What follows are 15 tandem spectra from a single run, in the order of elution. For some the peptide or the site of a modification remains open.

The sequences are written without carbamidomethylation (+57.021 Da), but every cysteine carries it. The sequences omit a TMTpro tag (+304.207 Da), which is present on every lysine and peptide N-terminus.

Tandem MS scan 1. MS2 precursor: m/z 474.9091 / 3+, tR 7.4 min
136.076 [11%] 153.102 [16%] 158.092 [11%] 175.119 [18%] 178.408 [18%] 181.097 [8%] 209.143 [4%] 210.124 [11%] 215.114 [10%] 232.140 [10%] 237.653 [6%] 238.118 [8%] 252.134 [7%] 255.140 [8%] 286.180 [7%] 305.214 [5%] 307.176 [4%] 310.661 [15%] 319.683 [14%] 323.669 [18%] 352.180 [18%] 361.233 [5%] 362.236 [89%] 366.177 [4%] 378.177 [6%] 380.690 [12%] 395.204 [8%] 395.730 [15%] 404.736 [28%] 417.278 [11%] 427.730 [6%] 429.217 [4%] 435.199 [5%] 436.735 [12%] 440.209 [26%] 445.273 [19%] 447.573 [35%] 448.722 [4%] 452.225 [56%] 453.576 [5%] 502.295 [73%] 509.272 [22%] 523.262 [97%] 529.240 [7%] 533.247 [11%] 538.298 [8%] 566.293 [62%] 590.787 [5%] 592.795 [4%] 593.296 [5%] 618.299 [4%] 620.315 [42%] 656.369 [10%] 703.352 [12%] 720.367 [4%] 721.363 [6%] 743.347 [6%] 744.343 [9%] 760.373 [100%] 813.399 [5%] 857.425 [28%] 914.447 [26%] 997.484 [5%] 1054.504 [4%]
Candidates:
1. GM[Oxidation]GPGT[Dehydrated]PAGYGR | 90%
Taxon: Homo sapiens
Peak identities: 175.119 -> y1, 232.140 -> y2, 395.204 -> y3, 452.225 -> y4, 523.262 -> y5, 620.315 -> y6, 310.661 -> y6^2+, 703.352 -> y7, 352.180 -> y7^2+, 760.373 -> y8, 380.690 -> y8^2+, 857.425 -> y9, 429.217 -> y9^2+, 914.447 -> y10, 362.236 -> b1, 509.272 -> b2, 566.293 -> b3, 720.367 -> b5, 158.092 -> y1-17, 215.114 -> y2-17, 378.177 -> y3-17, 435.199 -> y4-17, 743.347 -> y8-17, 448.722 -> y10-18^2+, 997.484 -> y11-64, 445.273 -> b2-64, 502.295 -> b3-64, 656.369 -> b5-64, 538.298 -> a3, 453.576 -> prec-64^3+, 153.102 -> internal T[Dehydrated]P-28, 181.097 -> internal T[Dehydrated]P, 238.118 -> internal PGT[Dehydrated], 252.134 -> internal T[Dehydrated]PA, 136.076 -> imm Y, 305.214 -> tag ion

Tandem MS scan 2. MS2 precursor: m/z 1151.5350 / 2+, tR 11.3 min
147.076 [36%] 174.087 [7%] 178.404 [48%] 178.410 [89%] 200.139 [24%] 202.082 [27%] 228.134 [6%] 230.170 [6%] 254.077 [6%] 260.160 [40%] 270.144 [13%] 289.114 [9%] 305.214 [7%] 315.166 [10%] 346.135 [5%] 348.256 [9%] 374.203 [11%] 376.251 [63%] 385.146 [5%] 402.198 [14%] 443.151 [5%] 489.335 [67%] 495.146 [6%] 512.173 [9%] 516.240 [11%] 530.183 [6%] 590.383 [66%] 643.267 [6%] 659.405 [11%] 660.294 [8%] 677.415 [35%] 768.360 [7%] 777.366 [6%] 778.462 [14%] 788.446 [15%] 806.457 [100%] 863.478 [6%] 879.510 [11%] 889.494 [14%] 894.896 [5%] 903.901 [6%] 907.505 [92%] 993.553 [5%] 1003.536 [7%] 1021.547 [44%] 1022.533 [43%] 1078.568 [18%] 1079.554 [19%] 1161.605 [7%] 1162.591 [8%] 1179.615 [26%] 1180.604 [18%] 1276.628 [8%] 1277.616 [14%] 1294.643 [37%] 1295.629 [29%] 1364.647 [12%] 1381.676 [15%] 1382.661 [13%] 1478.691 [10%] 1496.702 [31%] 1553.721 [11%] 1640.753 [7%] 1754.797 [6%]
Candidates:
1. ALTSETNGTDSN[Deamidated]GSNSSNIQ | 85%
Taxon: Homo sapiens
Peak identities: 147.076 -> y1, 260.160 -> y2, 374.203 -> y3, 376.251 -> b1, 489.335 -> b2, 590.383 -> b3, 677.415 -> b4, 806.457 -> b5, 907.505 -> b6, 1021.547 -> b7, 1078.568 -> b8, 1179.615 -> b9, 1294.643 -> b10, 1381.676 -> b11, 1496.702 -> b12, 1553.721 -> b13, 1640.753 -> b14, 1754.797 -> b15, 659.405 -> b4-18, 788.446 -> b5-18, 889.494 -> b6-18, 1003.536 -> b7-18, 1161.605 -> b9-18, 1162.591 -> b9-17, 1276.628 -> b10-18, 1277.616 -> b10-17, 1364.647 -> b11-17, 1478.691 -> b12-18, 348.256 -> a1, 778.462 -> a5, 879.510 -> a6, 993.553 -> a7, 174.087 -> internal SN-28, 200.139 -> internal NI-28, 202.082 -> internal SN, 228.134 -> internal NI, 289.114 -> internal SNS, 315.166 -> internal SNI, 346.135 -> internal GSNS, 402.198 -> internal SSNI, 305.214 -> tag ion

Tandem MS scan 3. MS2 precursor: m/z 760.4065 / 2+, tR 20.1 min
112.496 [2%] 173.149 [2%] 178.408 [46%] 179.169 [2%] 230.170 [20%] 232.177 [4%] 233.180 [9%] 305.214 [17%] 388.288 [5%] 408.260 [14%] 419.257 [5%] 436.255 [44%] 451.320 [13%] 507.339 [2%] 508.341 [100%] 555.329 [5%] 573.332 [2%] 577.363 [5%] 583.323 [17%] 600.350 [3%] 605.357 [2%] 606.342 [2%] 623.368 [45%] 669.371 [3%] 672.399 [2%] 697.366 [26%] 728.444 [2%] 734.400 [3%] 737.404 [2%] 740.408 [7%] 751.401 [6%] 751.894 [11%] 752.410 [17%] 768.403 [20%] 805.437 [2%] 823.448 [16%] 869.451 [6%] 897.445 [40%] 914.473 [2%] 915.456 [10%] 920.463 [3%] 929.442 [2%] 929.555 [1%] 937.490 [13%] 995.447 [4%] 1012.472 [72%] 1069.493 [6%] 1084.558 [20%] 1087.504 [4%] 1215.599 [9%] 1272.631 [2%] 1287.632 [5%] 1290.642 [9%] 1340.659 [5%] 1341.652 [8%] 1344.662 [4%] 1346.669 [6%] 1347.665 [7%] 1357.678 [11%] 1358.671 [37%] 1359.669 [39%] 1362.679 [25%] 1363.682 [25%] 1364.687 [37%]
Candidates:
1. MFNAEN[Deamidated]GK | 99%
Taxon: Homo sapiens
Peak identities: 451.320 -> y1, 508.341 -> y2, 623.368 -> y3, 752.410 -> y4, 823.448 -> y5, 937.490 -> y6, 1084.558 -> y7, 436.255 -> b1, 583.323 -> b2, 697.366 -> b3, 768.403 -> b4, 897.445 -> b5, 1012.472 -> b6, 1069.493 -> b7, 605.357 -> y3-18, 606.342 -> y3-17, 734.400 -> y4-18, 805.437 -> y5-18, 920.463 -> y6-17, 995.447 -> b6-17, 408.260 -> a1, 555.329 -> a2, 669.371 -> a3, 740.408 -> a4, 869.451 -> a5, 751.401 -> prec-18^2+, 751.894 -> prec-17^2+, 305.214 -> tag ion

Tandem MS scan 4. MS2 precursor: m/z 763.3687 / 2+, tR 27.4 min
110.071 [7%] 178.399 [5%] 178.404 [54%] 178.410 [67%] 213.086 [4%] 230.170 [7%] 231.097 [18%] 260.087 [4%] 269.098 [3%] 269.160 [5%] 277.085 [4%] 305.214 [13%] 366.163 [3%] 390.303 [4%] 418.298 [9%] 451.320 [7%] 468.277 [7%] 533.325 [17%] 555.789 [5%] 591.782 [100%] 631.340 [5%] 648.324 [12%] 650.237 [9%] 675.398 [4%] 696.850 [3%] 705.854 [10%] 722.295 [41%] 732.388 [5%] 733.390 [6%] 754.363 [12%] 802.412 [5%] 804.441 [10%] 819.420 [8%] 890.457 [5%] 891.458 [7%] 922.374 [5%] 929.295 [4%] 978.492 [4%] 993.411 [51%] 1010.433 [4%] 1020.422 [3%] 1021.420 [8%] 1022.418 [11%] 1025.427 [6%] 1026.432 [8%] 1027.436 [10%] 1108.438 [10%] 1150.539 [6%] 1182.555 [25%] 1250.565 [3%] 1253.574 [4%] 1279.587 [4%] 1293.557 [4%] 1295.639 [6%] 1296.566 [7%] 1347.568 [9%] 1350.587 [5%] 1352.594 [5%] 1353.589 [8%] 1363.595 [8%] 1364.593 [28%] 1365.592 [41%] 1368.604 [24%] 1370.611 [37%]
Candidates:
1. IDAAEGPSDIPD plus a sodium ion in place of a proton (+21.982 Da), site not determined | 90%
Taxon: Homo sapiens
Peak identities: 231.097 -> y2, 722.295 -> y7, 922.374 -> y9, 993.411 -> y10, 1108.438 -> y11, 418.298 -> b1, 533.325 -> b2, 675.398 -> b4, 804.441 -> b5, 1182.555 -> b9, 1295.639 -> b10, 213.086 -> y2-18, 390.303 -> a1, 754.363 -> prec-18^2+, 305.214 -> tag ion

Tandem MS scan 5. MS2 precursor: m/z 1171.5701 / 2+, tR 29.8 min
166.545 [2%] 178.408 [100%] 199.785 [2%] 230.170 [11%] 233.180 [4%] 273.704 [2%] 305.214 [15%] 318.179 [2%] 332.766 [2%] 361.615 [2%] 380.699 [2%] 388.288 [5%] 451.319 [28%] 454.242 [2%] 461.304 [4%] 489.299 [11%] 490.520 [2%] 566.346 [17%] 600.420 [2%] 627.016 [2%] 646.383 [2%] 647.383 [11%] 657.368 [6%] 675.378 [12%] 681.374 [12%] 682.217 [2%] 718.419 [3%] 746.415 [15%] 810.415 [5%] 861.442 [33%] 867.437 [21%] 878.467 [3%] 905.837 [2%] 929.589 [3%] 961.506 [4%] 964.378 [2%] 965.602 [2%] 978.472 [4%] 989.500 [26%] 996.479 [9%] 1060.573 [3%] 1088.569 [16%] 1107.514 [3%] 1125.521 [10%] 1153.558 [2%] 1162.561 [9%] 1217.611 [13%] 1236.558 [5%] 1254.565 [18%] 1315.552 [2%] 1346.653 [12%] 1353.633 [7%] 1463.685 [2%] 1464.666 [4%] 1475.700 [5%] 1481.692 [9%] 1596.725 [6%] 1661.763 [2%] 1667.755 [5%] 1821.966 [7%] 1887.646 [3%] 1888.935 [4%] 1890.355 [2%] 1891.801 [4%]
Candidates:
1. PSWADQVEEEGEDDK | 99%
Taxon: Homo sapiens
Peak identities: 451.319 -> y1, 566.346 -> y2, 681.374 -> y3, 810.415 -> y4, 867.437 -> y5, 996.479 -> y6, 1125.521 -> y7, 1254.565 -> y8, 1353.633 -> y9, 1481.692 -> y10, 1596.725 -> y11, 1667.755 -> y12, 489.299 -> b2, 675.378 -> b3, 746.415 -> b4, 861.442 -> b5, 989.500 -> b6, 1088.569 -> b7, 1217.611 -> b8, 1346.653 -> b9, 1475.700 -> b10, 1661.763 -> b12, 1891.801 -> b14, 978.472 -> y6-18, 1107.514 -> y7-18, 1236.558 -> y8-18, 1463.685 -> y10-18, 1464.666 -> y10-17, 657.368 -> b3-18, 461.304 -> a2, 647.383 -> a3, 718.419 -> a4, 961.506 -> a6, 1060.573 -> a7, 1162.561 -> prec-18^2+, 305.214 -> tag ion

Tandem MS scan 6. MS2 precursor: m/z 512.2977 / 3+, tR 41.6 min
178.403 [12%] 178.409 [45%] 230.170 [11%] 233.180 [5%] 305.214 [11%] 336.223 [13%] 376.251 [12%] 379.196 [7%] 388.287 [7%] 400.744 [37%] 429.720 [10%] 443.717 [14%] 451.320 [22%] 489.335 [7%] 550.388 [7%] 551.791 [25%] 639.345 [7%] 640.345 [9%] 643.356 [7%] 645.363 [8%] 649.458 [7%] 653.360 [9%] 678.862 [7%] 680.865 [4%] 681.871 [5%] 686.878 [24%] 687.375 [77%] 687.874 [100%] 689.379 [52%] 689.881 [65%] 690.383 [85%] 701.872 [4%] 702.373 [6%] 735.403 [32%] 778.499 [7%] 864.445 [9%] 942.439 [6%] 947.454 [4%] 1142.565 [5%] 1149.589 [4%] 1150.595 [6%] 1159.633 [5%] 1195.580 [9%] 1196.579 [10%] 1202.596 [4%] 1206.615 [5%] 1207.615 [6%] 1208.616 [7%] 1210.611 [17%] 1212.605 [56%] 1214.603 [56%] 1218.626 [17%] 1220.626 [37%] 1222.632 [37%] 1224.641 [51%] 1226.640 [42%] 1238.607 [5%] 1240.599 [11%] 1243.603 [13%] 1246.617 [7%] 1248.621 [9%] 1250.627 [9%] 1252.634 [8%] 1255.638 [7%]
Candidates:
1. ALMDEVVK with a sodium ion in place of a proton (+21.982 Da) (unlocalised) | 40%
Peak identities: 451.320 -> y1, 550.388 -> y2, 649.458 -> y3, 400.744 -> y4^2+, 1159.633 -> y7, 376.251 -> b1, 489.335 -> b2, 735.403 -> b4, 305.214 -> tag ion

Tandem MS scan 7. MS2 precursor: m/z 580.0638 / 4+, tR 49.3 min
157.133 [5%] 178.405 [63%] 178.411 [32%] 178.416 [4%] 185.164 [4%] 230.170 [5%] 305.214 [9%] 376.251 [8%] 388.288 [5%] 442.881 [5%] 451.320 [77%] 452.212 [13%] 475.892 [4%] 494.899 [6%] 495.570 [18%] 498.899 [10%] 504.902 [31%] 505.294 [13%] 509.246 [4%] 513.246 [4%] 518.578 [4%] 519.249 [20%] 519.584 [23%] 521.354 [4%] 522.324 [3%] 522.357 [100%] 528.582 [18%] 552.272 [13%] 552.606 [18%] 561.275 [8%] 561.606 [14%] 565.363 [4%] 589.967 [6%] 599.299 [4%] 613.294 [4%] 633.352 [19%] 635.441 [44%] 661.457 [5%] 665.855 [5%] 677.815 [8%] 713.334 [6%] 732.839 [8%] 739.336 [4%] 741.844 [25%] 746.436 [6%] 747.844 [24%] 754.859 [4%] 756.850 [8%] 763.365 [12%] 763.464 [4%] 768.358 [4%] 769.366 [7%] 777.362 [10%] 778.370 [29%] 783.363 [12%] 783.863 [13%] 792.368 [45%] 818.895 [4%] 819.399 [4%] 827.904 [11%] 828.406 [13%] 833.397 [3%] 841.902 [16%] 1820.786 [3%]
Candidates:
1. AEQINQAAGEASAVLAK, carrying a calcium ion in place of two protons (+37.947 Da) at an undetermined site | 40%
Peak identities: 451.320 -> y1, 522.357 -> y2, 635.441 -> y3, 376.251 -> b1, 505.294 -> b2, 633.352 -> b3, 746.436 -> b4, 305.214 -> tag ion

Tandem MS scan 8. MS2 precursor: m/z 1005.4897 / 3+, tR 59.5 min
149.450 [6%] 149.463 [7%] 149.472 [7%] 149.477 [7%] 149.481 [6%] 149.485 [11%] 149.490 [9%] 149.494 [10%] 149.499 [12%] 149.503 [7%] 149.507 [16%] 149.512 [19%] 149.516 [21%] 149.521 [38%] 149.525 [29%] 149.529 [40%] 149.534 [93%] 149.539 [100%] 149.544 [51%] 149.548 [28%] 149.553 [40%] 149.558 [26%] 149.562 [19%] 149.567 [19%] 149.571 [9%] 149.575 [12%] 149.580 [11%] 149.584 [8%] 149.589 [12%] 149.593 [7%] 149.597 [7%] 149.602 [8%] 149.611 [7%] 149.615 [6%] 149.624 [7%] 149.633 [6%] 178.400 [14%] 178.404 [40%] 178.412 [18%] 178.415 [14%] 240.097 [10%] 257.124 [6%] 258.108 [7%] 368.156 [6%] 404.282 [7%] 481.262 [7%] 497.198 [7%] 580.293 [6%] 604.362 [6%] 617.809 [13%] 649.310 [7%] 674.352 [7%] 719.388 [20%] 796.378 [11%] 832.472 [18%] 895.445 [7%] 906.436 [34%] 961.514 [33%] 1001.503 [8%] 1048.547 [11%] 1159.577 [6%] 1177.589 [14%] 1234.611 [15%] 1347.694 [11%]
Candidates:
1. VAEDLESEGLM[Oxidation]AEEVQAVQQQEVY | 90%
Taxon: Homo sapiens | Specificity: one end was not made by the enzyme
Peak identities: 404.282 -> b1, 604.362 -> b3, 719.388 -> b4, 832.472 -> b5, 961.514 -> b6, 1048.547 -> b7, 1177.589 -> b8, 1234.611 -> b9, 1347.694 -> b10, 1159.577 -> b8-18

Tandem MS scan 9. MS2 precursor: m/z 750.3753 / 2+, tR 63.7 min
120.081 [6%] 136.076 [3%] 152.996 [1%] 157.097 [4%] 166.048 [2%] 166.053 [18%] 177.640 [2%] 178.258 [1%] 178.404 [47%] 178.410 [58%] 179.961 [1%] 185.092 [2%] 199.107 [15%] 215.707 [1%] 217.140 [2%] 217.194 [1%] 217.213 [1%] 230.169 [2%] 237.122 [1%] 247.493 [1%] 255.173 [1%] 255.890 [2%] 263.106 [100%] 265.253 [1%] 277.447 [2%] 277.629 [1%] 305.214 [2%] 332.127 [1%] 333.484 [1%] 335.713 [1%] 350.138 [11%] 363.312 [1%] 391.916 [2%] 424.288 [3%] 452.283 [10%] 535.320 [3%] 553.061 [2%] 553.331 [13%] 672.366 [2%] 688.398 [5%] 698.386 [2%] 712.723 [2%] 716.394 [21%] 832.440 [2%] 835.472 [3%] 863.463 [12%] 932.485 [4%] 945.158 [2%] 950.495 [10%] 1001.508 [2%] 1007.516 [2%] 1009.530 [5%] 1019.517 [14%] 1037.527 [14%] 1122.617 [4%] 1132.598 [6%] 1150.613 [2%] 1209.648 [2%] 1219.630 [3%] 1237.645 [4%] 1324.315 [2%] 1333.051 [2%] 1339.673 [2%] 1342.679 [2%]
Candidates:
1. FTYFSSLSPM[Oxidation] | 99%
Taxon: Homo sapiens | Specificity: one end was not made by the enzyme
Peak identities: 166.053 -> y1, 263.106 -> y2, 350.138 -> y3, 452.283 -> b1, 553.331 -> b2, 716.394 -> b3, 863.463 -> b4, 950.495 -> b5, 1037.527 -> b6, 1150.613 -> b7, 1237.645 -> b8, 199.107 -> y2-64, 332.127 -> y3-18, 535.320 -> b2-18, 698.386 -> b3-18, 932.485 -> b5-18, 1019.517 -> b6-18, 1132.598 -> b7-18, 1219.630 -> b8-18, 424.288 -> a1, 688.398 -> a3, 835.472 -> a4, 1009.530 -> a6, 1122.617 -> a7, 1209.648 -> a8, 157.097 -> internal SP-28, 185.092 -> internal SP, 120.081 -> imm F, 136.076 -> imm Y, 305.214 -> tag ion

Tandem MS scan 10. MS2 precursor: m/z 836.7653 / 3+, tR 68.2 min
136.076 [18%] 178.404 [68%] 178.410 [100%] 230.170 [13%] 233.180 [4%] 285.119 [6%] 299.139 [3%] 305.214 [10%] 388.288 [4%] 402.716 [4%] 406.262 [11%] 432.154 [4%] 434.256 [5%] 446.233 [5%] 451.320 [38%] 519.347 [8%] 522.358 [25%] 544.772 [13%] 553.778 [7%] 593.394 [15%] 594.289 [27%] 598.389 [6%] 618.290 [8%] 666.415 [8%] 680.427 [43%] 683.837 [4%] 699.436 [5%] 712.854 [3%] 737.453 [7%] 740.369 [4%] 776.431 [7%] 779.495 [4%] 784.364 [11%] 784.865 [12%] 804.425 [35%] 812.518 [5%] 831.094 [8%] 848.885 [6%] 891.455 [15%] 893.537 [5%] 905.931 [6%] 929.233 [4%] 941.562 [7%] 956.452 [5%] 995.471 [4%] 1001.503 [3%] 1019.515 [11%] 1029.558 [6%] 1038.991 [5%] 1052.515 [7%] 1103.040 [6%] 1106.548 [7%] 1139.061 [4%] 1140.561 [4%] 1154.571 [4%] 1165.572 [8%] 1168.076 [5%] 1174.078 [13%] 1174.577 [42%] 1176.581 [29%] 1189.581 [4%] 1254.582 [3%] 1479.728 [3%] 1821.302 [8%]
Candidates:
1. TLFAYEGTNEDELTFK + a sodium ion in place of a proton (+21.982 Da) (site open) | 90%
Taxon: Homo sapiens
Peak identities: 451.320 -> y1, 598.389 -> y2, 699.436 -> y3, 812.518 -> y4, 941.562 -> y5, 1479.728 -> y10, 740.369 -> y10^2+, 995.471 -> y14^2+, 406.262 -> b1, 519.347 -> b2, 666.415 -> b3, 737.453 -> b4, 1029.558 -> b6, 831.094 -> prec-17^3+, 136.076 -> imm Y, 305.214 -> tag ion

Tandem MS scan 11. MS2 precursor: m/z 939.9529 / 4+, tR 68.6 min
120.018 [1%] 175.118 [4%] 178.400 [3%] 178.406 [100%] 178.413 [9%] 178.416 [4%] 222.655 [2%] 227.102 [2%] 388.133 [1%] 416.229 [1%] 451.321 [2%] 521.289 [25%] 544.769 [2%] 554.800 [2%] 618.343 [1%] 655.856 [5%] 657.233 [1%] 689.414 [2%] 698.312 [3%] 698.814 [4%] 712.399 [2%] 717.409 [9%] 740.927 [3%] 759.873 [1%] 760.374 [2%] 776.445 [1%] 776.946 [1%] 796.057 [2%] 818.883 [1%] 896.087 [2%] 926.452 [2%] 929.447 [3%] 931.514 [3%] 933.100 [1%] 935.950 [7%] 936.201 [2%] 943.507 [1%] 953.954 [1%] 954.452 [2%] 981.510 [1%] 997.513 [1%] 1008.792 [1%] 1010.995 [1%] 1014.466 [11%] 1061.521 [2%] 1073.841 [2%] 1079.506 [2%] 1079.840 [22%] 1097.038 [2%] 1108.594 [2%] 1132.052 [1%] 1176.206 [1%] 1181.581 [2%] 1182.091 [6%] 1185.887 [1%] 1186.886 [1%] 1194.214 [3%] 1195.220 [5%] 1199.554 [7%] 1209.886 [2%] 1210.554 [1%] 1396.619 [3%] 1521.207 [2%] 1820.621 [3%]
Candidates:
1. TDPVPEEGEDVAATISATETLSEEEQEELRR + a sodium ion in place of a proton (+21.982 Da) (site open) | 40%
Peak identities: 175.118 -> y1, 222.655 -> y3^2+, 544.769 -> y8^2+, 759.873 -> y12^2+, 953.954 -> y16^2+, 1132.052 -> y20^2+, 1181.581 -> y21^2+, 1079.506 -> y29^3+, 521.289 -> b2, 618.343 -> b3, 717.409 -> b4, 943.507 -> b6, 1199.554 -> y9-18, 689.414 -> a4, 760.374 -> y12^2+ isotope, 954.452 -> y16^2+ isotope, 1182.091 -> y21^2+ isotope

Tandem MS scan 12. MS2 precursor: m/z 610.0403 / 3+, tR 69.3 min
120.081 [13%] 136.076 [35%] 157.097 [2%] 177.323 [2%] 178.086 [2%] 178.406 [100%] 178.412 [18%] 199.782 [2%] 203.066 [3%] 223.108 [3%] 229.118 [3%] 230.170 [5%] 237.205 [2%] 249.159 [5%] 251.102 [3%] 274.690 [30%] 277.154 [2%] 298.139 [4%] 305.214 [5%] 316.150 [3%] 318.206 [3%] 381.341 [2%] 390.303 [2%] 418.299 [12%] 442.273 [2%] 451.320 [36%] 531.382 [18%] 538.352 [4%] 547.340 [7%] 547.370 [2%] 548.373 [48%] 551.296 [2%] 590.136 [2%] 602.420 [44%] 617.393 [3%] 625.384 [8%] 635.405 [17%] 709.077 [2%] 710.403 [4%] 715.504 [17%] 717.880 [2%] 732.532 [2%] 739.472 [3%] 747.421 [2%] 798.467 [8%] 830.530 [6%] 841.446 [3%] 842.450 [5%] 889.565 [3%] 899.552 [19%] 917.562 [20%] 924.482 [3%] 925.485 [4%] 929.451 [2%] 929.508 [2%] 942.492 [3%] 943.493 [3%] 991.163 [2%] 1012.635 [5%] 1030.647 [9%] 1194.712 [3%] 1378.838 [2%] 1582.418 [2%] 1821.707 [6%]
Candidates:
1. LLALN[Deamidated]SLYSPK | 99%
Taxon: Homo sapiens
Peak identities: 451.320 -> y1, 548.373 -> y2, 274.690 -> y2^2+, 635.405 -> y3, 318.206 -> y3^2+, 798.467 -> y4, 418.299 -> b1, 531.382 -> b2, 602.420 -> b3, 715.504 -> b4, 830.530 -> b5, 917.562 -> b6, 1030.647 -> b7, 617.393 -> y3-18, 899.552 -> b6-18, 1012.635 -> b7-18, 390.303 -> a1, 889.565 -> a6, 203.066 -> internal N[Deamidated]S, 223.108 -> internal YS-28, 229.118 -> internal LN[Deamidated], 249.159 -> internal LY-28, 251.102 -> internal YS, 277.154 -> internal LY, 298.139 -> internal LN[Deamidated]S-18, 316.150 -> internal LN[Deamidated]S, 136.076 -> imm Y, 305.214 -> tag ion

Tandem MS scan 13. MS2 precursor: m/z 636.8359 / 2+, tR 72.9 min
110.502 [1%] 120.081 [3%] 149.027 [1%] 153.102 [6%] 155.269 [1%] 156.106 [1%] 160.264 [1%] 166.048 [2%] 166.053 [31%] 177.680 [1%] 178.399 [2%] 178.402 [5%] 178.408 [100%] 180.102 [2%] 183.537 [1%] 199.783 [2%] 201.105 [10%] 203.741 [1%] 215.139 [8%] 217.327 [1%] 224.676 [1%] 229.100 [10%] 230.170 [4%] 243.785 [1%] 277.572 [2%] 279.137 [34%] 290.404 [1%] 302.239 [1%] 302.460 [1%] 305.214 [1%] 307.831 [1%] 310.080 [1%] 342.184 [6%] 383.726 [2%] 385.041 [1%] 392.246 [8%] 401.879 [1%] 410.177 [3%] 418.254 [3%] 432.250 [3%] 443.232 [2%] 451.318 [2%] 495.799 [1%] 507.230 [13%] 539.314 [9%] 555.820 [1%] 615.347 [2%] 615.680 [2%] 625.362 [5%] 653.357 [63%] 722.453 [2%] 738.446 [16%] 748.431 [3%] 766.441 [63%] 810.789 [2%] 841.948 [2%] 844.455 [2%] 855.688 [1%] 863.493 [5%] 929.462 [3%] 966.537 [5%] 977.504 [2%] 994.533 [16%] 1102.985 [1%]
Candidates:
1. SFNLPMLM[Oxidation] | 99%
Taxon: Homo sapiens | Specificity: one end was not made by the enzyme
Peak identities: 166.053 -> y1, 279.137 -> y2, 410.177 -> y3, 507.230 -> y4, 392.246 -> b1, 539.314 -> b2, 653.357 -> b3, 766.441 -> b4, 863.493 -> b5, 994.533 -> b6, 215.139 -> y2-64, 443.232 -> y4-64, 748.431 -> b4-18, 977.504 -> b6-17, 625.362 -> a3, 738.446 -> a4, 966.537 -> a6, 201.105 -> internal PM-28, 229.100 -> internal PM, 342.184 -> internal LPM, 120.081 -> imm F, 305.214 -> tag ion

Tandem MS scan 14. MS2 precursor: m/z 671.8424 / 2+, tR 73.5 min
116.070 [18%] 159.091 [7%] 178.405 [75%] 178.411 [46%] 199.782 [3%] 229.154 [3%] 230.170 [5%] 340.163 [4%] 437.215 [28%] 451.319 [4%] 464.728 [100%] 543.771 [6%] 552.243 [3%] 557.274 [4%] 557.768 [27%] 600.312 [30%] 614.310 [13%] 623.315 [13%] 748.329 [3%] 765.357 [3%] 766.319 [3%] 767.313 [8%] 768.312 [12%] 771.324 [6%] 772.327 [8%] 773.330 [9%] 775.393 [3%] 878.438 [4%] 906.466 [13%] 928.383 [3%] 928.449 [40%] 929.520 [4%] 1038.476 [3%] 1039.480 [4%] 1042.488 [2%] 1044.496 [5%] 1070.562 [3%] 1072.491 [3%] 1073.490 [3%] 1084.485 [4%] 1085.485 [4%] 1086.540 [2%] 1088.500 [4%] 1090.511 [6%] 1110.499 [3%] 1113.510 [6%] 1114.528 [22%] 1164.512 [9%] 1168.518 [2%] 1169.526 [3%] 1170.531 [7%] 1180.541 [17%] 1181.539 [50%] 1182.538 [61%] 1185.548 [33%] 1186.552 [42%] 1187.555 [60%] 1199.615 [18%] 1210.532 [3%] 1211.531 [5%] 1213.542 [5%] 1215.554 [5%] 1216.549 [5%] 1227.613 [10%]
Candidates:
1. CLNVDWIP + a sodium ion in place of a proton (+21.982 Da) (site open) | 40%
Peak identities: 116.070 -> y1, 229.154 -> y2, 552.243 -> y4, 765.357 -> y6, 878.438 -> y7, 928.449 -> b5, 1114.528 -> b6, 1227.613 -> b7, 748.329 -> y6-17, 1086.540 -> a6, 1199.615 -> a7, 159.091 -> imm W

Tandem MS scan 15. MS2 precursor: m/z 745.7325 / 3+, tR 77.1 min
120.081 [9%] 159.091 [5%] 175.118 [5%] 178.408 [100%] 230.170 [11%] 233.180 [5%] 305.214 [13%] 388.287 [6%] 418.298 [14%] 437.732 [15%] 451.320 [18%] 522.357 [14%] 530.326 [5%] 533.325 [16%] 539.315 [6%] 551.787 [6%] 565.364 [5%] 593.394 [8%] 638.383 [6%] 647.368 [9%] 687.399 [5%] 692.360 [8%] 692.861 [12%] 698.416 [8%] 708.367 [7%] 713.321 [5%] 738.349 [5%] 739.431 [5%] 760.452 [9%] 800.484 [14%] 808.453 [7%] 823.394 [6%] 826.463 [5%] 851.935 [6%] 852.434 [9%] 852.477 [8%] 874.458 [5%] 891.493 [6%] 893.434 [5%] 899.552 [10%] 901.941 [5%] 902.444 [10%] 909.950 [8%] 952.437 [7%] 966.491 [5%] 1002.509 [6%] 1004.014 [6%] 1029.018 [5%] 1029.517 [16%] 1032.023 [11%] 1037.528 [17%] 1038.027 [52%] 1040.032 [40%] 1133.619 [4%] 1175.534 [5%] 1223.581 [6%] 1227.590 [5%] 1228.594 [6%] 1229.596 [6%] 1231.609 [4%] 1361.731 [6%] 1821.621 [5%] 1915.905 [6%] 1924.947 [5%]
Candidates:
1. LDNLMLELDGTENK, carrying a sodium ion in place of a proton (+21.982 Da) at an undetermined site | 90%
Taxon: Homo sapiens
Peak identities: 451.320 -> y1, 565.364 -> y2, 852.477 -> y5, 551.787 -> y7^2+, 1231.609 -> y8, 851.935 -> y12^2+, 418.298 -> b1, 533.325 -> b2, 647.368 -> b3, 760.452 -> b4, 891.493 -> b5, 1133.619 -> b7, 874.458 -> b5-17, 305.214 -> tag ion, 852.434 -> y12^2+ isotope

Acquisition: Organism(s): Homo sapiens. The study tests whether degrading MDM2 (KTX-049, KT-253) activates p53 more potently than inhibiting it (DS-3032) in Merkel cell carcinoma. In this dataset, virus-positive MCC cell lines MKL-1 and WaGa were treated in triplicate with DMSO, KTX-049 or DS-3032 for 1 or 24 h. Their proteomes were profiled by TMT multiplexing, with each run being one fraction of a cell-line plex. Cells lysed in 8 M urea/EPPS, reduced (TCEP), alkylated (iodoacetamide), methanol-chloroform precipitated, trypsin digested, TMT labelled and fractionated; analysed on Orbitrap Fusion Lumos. Digested with trypsin. Recorded with HCD fragmentation (instrument: Orbitrap Fusion Lumos).